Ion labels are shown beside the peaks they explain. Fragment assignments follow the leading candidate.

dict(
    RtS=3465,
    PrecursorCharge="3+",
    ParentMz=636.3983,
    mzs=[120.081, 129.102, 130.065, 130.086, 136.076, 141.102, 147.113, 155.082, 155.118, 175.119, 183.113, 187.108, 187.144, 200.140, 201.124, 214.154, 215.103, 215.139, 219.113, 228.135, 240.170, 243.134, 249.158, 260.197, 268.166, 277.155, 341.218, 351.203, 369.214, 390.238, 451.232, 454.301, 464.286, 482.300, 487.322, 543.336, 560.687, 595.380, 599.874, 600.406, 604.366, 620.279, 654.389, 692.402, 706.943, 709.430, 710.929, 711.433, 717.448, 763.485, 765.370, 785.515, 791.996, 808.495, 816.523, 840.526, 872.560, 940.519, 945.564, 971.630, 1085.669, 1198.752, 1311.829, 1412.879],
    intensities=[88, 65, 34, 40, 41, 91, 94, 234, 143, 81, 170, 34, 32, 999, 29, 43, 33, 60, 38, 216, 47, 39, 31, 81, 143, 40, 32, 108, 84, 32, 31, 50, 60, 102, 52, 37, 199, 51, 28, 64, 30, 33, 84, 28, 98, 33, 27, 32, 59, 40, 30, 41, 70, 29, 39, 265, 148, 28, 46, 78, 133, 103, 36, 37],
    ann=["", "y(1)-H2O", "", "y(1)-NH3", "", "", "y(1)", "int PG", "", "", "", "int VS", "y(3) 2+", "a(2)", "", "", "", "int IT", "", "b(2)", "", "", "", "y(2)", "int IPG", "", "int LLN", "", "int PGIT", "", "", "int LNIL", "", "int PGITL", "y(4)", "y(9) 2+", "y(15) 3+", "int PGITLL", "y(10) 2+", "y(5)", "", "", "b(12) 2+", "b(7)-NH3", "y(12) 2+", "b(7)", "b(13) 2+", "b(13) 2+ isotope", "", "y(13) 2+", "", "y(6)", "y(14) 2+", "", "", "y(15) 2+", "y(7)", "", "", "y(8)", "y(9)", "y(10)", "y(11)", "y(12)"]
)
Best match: NIPGITLLNVSK(cam)LNILK
Confidence: 0.90
Mods: carbamidomethylation on K12
Chemical formula: C87H155N23O24
Theoretical neutral mass: 1906.1615 Da
Precursor mass error: +6.0 ppm
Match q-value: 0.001
Order not shown by the fragments: N1-I2

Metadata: The origin of the sample is Homo sapiens. Digestion of the proteins employed trypsin. Mass spectrometer: Q Exactive. Fragmentation method: HCD.